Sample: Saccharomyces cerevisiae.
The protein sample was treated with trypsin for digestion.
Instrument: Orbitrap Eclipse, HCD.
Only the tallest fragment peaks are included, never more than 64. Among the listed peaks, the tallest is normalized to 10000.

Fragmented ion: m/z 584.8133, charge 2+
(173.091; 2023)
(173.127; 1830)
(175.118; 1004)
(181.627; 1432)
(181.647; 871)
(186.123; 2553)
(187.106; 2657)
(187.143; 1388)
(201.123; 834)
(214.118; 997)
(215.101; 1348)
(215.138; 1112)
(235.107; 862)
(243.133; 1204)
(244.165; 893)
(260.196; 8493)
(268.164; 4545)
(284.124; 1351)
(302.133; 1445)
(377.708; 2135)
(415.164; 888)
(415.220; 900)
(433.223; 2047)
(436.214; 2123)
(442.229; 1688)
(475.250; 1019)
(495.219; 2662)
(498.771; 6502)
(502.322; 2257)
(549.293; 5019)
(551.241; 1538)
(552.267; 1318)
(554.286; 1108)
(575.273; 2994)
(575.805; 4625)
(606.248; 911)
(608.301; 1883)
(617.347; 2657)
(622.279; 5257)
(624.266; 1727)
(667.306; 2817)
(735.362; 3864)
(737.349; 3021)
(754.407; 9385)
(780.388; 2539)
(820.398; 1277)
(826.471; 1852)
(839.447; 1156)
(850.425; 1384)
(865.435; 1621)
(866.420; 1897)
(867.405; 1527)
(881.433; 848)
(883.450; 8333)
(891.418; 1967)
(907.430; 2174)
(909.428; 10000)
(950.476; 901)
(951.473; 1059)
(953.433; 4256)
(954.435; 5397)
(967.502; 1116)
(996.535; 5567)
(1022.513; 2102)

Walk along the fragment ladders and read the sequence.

A neutral mass of 1167.612 Da follows from the precursor at m/z 584.8133 with charge 2+.

From a start of water plus a proton (19.018), the y ions read from the C-terminal end:
y2 260.196: +241.178 = a gap, perhaps K + L/I
y4 502.322: +242.126 = a gap, perhaps E + L/I, or K + N
y5 617.347: +115.025 = D
y6 754.407: +137.060 = H
y7 883.450: +129.043 = E
y8 996.535: +113.085 = L/I
Gap from the last y ion to MH+: 172.08 = a gap, perhaps A + T

Reading from the N-terminal end, the b series starts at a proton (1.007):
b2 173.091: +172.084 = a gap, perhaps A + T
b4 415.220: +242.129 = a gap, perhaps E + L/I, or K + N
b6 667.306: +252.086 = a gap, perhaps D + H
b7 780.388: +113.082 = L/I
b8 909.428: +129.040 = E
b9 1022.513: +113.085 = L/I
End of the b ladder to MH+ - H2O: 128.10 = K

Result: {172.084}LEHDLELK, incomplete where a mass is shown. Each L may be isoleucine.

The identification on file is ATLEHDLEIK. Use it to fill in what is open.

The gap of 172.084 is AT, calculated 172.085.
Its calculated mass is 1167.614 Da, and the precursor gives 1167.612.

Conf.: 99%
Peaks accounted for: y2 at 260.20, y4 at 502.32, y5 at 617.35, y6 at 754.41, y6++ at 377.71, y7 at 883.45, y7++ at 442.23, y8 at 996.54, y8++ at 498.77, y9++ at 549.29, b2 at 173.09, b4 at 415.22, b6 at 667.31, b7 at 780.39, b8 at 909.43, b9 at 1022.51, y7-H2O at 865.44, y7-NH3 at 866.42, y7-H2O++ at 433.22, b3-H2O at 268.16, b8-H2O at 891.42, a8 at 881.43, precursor-H2O++ at 575.81, internal TL-CO at 187.14, internal TL at 215.14, internal LE at 243.13, internal LEHD at 495.22